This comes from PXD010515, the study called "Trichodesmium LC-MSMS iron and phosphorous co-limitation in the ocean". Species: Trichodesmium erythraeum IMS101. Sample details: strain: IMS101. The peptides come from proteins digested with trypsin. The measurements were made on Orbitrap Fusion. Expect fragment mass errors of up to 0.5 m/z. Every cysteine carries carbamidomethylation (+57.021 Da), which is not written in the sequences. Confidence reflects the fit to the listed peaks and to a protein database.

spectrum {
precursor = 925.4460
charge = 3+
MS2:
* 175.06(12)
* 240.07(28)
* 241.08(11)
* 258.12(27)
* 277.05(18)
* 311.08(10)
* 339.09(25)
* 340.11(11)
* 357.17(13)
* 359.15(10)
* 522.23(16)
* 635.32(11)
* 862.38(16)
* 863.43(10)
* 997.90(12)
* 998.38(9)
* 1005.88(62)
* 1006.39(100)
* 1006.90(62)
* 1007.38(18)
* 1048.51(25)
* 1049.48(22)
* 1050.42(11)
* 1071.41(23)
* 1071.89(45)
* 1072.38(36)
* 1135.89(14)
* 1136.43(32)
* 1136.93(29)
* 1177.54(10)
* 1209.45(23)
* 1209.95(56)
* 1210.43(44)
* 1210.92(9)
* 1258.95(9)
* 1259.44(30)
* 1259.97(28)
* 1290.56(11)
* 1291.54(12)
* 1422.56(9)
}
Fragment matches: no ion series assigned
Candidates: unassigned
Observed mass: 2773.316 Da